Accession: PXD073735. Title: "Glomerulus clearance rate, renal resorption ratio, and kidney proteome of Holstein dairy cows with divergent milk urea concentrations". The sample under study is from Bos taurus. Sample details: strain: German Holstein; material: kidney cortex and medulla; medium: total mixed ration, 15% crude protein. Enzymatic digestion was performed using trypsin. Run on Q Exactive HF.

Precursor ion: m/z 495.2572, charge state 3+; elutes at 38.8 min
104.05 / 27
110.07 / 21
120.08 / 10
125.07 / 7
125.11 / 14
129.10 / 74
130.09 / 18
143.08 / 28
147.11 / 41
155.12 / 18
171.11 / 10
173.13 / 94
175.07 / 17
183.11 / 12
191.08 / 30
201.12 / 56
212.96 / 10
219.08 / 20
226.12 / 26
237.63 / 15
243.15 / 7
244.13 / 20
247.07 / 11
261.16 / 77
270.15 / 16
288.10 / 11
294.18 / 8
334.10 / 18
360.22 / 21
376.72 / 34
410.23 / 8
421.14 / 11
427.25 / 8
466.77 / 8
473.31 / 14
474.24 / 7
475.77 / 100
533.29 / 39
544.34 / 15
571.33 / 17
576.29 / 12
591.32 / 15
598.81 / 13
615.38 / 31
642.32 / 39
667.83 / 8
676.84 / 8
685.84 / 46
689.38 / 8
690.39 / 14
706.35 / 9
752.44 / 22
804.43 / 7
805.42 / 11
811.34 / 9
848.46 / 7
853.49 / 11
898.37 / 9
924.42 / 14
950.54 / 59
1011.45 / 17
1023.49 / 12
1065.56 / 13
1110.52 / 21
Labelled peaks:
mz,ion
147.11,y(1)
261.16,y(2)
360.22,y(3)
473.31,y(4)
544.34,y(5)
615.38,y(6)
752.44,y(7)
376.72,y(7)^2
853.49,y(8)
427.25,y(8)^2
950.54,y(9)
475.77,y(9)^2
1065.56,y(10)
533.29,y(10)^2
598.81,y(11)^2
642.32,y(12)^2
685.84,y(13)^2
201.12,b(2)
1011.45,b(10)
129.10,y(1)-H2O
130.09,y(1)-NH3
243.15,y(2)-H2O
244.13,y(2)-NH3
466.77,y(9)-H2O^2
676.84,y(13)-H2O^2
183.11,b(2)-H2O
270.15,b(3)-H2O
173.13,a(2)
143.08,int(AA)
175.07,int(SS)
191.08,int(SM-CO)
219.08,int(SM)
247.07,int(MD)
334.10,int(SMD)
421.14,int(SSMD)
591.32,int(PTHAAL)
104.05,Imm-M
110.07,Imm-H
Candidate: LSSMDPTHAALVNK
Confidence in the match: 99%
Modified residues: none; Molecular formula: C63H106N18O21S; Theoretical neutral mass: 1482.7501 Da; Precursor mass error: -0.2 ppm; Observed mass: 1482.750 Da; Order taken from the database: none